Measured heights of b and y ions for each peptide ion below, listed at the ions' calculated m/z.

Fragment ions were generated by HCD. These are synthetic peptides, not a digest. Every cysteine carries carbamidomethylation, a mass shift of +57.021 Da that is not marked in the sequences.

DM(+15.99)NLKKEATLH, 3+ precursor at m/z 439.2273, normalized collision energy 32
156.077 (100) (y1)
527.306 (24) (y9++)
441.246 (21) (y4)
570.288 (19) (y5)
263.070 (16) (b2)
269.161 (14) (y2)
370.208 (13) (y3)
377.113 (12) (b3)
413.743 (12) (y7++)
698.383 (11) (y6)
349.695 (9) (y6++)
470.285 (9) (y8++)
826.478 (4) (y7)
490.197 (3) (b4)
600.824 (3) (y10++)
438.218 (1) (b7++)

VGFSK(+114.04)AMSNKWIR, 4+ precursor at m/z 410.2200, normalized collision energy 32
474.282 (100) (y3)
503.269 (72) (y8++)
1005.530 (71) (y8)
803.452 (65) (y6)
175.119 (44) (y1)
934.493 (42) (y7)
288.203 (37) (y2)
402.230 (35) (y6++)
667.854 (35) (y10++)
467.750 (32) (y7++)
602.377 (25) (y4)
716.420 (21) (y5)
157.097 (20) (b2)
624.338 (14) (y9++)
494.594 (12) (y11+++)
301.692 (10) (y4++)
358.714 (8) (y5++)
388.866 (6) (b10+++)
704.373 (5) (b6)
304.166 (4) (b3)
445.571 (4) (y10+++)
488.587 (4) (b12+++)
741.388 (4) (y11++)
312.169 (3) (y7+++)

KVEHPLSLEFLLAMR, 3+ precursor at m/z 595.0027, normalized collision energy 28
490.281 (100) (y4)
750.433 (75) (y6)
517.287 (57) (b9++)
603.365 (56) (y5)
377.197 (51) (y3)
590.822 (43) (b10++)
494.272 (41) (b4)
879.476 (41) (y7)
1079.592 (35) (y9)
591.325 (29) (b5)
647.364 (28) (b11++)
1033.568 (25) (b9)
396.224 (23) (b7++)
645.368 (18) (y11++)
352.708 (16) (b6++)
452.766 (16) (b8++)
704.409 (16) (b6)
904.525 (13) (b8)
992.560 (12) (y8)
1180.636 (12) (b10)
306.159 (10) (y2)
703.906 (10) (b12++)
791.441 (10) (b7)
827.953 (8) (y14++)
175.119 (7) (y1)
296.166 (6) (b5++)
302.186 (5) (y5++)
375.720 (4) (y6++)
540.299 (4) (y9++)
713.897 (4) (y12++)
1289.729 (4) (y11)
1293.720 (4) (b11)
245.644 (3) (y4++)
357.213 (3) (b3)
739.424 (3) (b13++)
778.419 (3) (y13++)
247.640 (1) (b4++)
1192.676 (1) (y10)

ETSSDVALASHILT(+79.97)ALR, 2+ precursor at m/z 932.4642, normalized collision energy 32
359.240 (100) (y3)
1174.634 (95) (y10)
1061.550 (92) (y9)
1245.672 (92) (y11)
990.513 (78) (y8)
175.119 (65) (y1)
690.294 (53) (b7)
520.189 (44) (b5)
288.203 (43) (y2)

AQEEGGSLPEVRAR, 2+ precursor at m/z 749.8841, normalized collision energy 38
200.103 (100) (b2)
521.294 (49) (y10++)
175.119 (46) (y1)
727.421 (44) (y6)
501.326 (37) (y4)
585.815 (36) (y11++)
329.146 (30) (b3)
1041.580 (30) (y10)
650.336 (27) (y12++)
246.156 (22) (y2)
1170.623 (16) (y11)
714.365 (14) (y13++)
1299.665 (13) (y12)
840.505 (8) (y7)
984.559 (8) (y9)
420.756 (7) (y7++)
927.537 (7) (y8)
458.188 (6) (b4)
492.783 (6) (y9++)
659.263 (6) (b7)
1324.649 (5) (b13)
402.257 (4) (y3)
464.272 (4) (y8++)
630.368 (3) (y5)

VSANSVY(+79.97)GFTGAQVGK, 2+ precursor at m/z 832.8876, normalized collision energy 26
1107.487 (100) (y10)
864.457 (49) (y9)
1293.588 (32) (y12)
1206.555 (31) (y11)
204.134 (29) (y2)
660.367 (26) (y7)
559.320 (24) (y6)
303.203 (16) (y3)
372.188 (16) (b4)
704.319 (16) (y13++)
431.261 (13) (y4)
459.220 (13) (b5)
739.837 (12) (y14++)
647.297 (11) (y12++)
187.108 (9) (b2)
807.436 (9) (y8)
603.781 (8) (y11++)
783.353 (8) (y15++)
801.318 (8) (b7)
502.298 (6) (y5)
558.288 (6) (b6)
1407.630 (5) (y13)
1461.641 (5) (b14)
147.113 (4) (y1)
1005.408 (4) (b9)
258.145 (2) (b3)
1234.514 (2) (b12)
1362.573 (2) (b13)
858.339 (1) (b8)

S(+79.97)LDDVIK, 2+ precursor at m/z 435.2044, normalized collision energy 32
589.319 (100) (y5)
147.113 (46) (y1)
260.197 (34) (y2)
474.292 (20) (y4)
702.403 (18) (y6)
359.265 (12) (y3)

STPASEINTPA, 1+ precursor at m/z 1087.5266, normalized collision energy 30
187.108 (100) (y2)
357.177 (86) (b4)
573.251 (73) (b6)
901.426 (59) (b9)
899.447 (46) (y9)
686.336 (38) (b7)
800.378 (32) (b8)
444.209 (30) (b5)
402.198 (24) (y4)
288.155 (22) (y3)

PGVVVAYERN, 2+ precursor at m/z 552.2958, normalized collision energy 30
751.373 (100) (y6)
254.150 (85) (b3)
850.442 (81) (y7)
155.081 (65) (b2)
1006.532 (37) (y9)
353.218 (26) (b4)
949.510 (19) (y8)
652.305 (3) (y5)
425.725 (1) (y7++)
581.268 (1) (y4)

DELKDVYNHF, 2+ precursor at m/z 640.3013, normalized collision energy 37
245.077 (100) (b2)
303.145 (83) (y2)
794.347 (40) (y6)
601.283 (36) (b5)
166.086 (25) (y1)
580.251 (22) (y4)
922.442 (21) (y7)
417.188 (20) (y3)
700.351 (17) (b6)
679.320 (15) (y5)
486.256 (8) (b4)
1035.526 (8) (y8)
863.415 (7) (b7)
461.725 (6) (y7++)
358.161 (5) (b3)
977.457 (5) (b8)